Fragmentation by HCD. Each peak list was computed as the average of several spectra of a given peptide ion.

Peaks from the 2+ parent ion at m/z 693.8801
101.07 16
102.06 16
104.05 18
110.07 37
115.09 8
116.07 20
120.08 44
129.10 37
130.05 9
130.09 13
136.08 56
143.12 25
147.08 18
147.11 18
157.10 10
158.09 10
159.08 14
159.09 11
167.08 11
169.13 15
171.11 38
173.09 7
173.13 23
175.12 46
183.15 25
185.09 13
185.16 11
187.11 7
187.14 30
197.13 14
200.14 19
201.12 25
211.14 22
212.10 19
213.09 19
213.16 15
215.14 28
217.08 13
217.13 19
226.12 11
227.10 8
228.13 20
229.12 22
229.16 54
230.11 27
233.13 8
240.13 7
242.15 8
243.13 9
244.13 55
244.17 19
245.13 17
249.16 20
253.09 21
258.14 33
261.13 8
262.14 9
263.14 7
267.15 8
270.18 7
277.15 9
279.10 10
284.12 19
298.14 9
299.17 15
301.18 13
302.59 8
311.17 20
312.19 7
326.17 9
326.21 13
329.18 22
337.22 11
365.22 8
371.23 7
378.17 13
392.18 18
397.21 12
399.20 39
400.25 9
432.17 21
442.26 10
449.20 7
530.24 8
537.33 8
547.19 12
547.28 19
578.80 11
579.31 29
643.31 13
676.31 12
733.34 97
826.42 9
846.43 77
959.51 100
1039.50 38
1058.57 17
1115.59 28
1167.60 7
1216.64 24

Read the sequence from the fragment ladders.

The precursor ion at m/z 693.8801 carries charge 2+, so its neutral mass is 1385.746 Da.

y series | from C-terminus | start H2O + H+ (19.018):
y1 175.12: +156.10 = R
y3 547.28: +372.16 = perhaps W + W
y4 676.31: +129.03 = E
y5 733.34: +57.03 = G
y6 846.43: +113.09 = L/I
y7 959.51: +113.08 = L/I
y8 1058.57: +99.06 = V
y9 1115.59: +57.02 = G
y10 1216.64: +101.05 = T
End of the y ladder to MH+: 170.11 = a mass that would fit A + V, or G + L/I

Series: b; read from: N-terminus; start: a proton (1.007):
b2 171.11: +170.10 = a mass that would fit A + V, or G + L/I
b4 329.18: +158.07 = a mass that would fit A + S, or G + T

The steps fix [gap 170.10]TGVLLGE[gap 372.16]R, where a mass stands for residues that they leave open. Any L could be I.

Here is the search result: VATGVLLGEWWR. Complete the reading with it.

VA accounts for the 170.10 gap (calc. 170.106).
WW accounts for the 372.16 gap (calc. 372.159).
Whole peptide: calculated 1385.746 Da, measured 1385.746.

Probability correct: 99%
What each peak is:
- y7, 959.51
- y5, 733.34
- y6, 846.43
- y1, 175.12
- b2, 171.11
- internal TGV, 258.14
- y9, 1115.59
- internal ATG, 230.11
- a2, 143.12
- y10, 1216.64
- b4, 329.18
- b4-H2O, 311.17
- y3, 547.28
- a3, 244.17
- internal ATG-H2O, 212.10
- y8, 1058.57
- immonium E, 102.06
- a4, 301.18
- y4, 676.31
- immonium W, 159.09
- y1-NH3, 158.09
- y3-NH3, 530.24
- internal GVL, 270.18
- internal TGV-H2O, 240.13
- internal TGVL, 371.23